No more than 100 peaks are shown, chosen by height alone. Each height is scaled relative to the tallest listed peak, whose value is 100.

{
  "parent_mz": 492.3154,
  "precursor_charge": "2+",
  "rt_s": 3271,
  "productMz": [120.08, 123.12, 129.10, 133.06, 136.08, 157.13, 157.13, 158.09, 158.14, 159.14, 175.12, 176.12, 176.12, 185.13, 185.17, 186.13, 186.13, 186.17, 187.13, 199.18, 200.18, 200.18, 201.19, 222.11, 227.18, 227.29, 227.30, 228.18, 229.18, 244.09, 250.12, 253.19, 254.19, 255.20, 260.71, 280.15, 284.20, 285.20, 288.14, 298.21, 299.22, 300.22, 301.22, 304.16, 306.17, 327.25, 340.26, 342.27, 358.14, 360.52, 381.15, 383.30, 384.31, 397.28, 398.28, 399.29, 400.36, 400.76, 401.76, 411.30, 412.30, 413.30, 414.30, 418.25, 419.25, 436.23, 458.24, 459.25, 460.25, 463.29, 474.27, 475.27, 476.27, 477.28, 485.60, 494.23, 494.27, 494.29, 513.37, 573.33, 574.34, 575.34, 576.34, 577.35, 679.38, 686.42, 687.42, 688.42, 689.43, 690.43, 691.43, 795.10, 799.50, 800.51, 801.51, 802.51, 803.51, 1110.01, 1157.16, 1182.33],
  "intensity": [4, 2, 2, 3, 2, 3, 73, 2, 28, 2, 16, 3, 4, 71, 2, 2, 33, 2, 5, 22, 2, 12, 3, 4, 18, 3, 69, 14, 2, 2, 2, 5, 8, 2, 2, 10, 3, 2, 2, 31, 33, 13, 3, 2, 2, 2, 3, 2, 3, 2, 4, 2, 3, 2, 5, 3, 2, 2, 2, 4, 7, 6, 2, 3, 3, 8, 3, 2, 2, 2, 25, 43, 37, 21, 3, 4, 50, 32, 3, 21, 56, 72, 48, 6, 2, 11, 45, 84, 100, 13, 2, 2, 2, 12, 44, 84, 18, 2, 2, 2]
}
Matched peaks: 175.12 -> y1, 304.16 -> y2, 474.27 -> y4, 573.33 -> y5, 686.42 -> y6, 799.50 -> y7, 185.13 -> b2, 298.21 -> b3, 411.30 -> b4, 158.09 -> y1-17, 157.13 -> a2, 383.30 -> a4, 340.26 -> internal-LIL, 176.12 -> y1 iso1
Top candidate: ALILVGLER (prob. 99%)
Modified residues: none
Bonds covered: 6 of 8
Protein: Collagen alpha-3(VI) chain (COL6A3, P12111)
Protein positions: 1976-1984
Protein's organism: Homo sapiens
Order not fixed by the main ion series: A1-L2, G6-L7

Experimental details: Species of origin: Homo sapiens. Enzyme used for proteolysis: trypsin. Fragmentation was carried out by HCD, with Orbitrap Exploris 480 as the instrument.